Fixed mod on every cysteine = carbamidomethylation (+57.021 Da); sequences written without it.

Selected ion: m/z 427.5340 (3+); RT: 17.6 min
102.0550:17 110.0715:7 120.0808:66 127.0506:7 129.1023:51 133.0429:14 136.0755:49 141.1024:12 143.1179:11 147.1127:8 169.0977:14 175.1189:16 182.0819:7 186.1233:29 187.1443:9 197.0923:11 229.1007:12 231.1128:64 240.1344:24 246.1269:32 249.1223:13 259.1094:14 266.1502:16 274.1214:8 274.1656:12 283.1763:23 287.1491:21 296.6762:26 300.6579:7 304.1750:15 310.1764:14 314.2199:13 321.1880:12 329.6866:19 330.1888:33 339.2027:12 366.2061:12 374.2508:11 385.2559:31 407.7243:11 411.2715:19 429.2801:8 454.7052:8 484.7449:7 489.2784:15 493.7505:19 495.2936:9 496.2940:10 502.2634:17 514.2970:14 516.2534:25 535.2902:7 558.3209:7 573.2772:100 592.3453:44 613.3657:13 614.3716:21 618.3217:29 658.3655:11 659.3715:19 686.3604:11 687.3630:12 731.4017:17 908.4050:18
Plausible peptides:
- CLVDEEEMKK	0.55
- another sequence or form	0.45
Neutral mass: 1279.580 Da
Peak annotations:
102.0550 17 immonium E
110.0715 7 unknown
120.0808 66 unknown
127.0506 7 unknown
129.1023 51 y1-H2O
133.0429 14 a1
136.0755 49 unknown
141.1024 12 unknown
143.1179 11 unknown
147.1127 8 y1
169.0977 14 unknown
175.1189 16 unknown
182.0819 7 unknown
186.1233 29 unknown
187.1443 9 unknown
197.0923 11 unknown
229.1007 12 unknown
231.1128 64 unknown
240.1344 24 unknown
246.1269 32 a2
249.1223 13 unknown
259.1094 14 unknown
266.1502 16 unknown
274.1214 8 b2
274.1656 12 unknown
283.1763 23 unknown
287.1491 21 unknown
296.6762 26 unknown
300.6579 7 unknown
304.1750 15 unknown
310.1764 14 unknown
314.2199 13 unknown
321.1880 12 unknown
329.6866 19 unknown
330.1888 33 unknown
339.2027 12 unknown
366.2061 12 unknown
374.2508 11 unknown
385.2559 31 unknown
407.7243 11 unknown
411.2715 19 unknown
429.2801 8 unknown
454.7052 8 y7²⁺
484.7449 7 unknown
489.2784 15 unknown
493.7505 19 unknown
495.2936 9 unknown
496.2940 10 unknown
502.2634 17 unknown
514.2970 14 unknown
516.2534 25 unknown
535.2902 7 y4
558.3209 7 unknown
573.2772 100 unknown
592.3453 44 unknown
613.3657 13 unknown
614.3716 21 unknown
618.3217 29 unknown
658.3655 11 unknown
659.3715 19 unknown
686.3604 11 unknown
687.3630 12 unknown
731.4017 17 unknown
908.4050 18 y7

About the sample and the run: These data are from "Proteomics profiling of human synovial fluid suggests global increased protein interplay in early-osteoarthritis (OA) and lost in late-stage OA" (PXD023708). Species: Homo sapiens. Recorded for this sample: material: synovial fluid; clinical group: knee osteoarthritis. The peptides result from digestion with trypsin. Fragmentation by HCD; spectra measured on Q Exactive HF-X.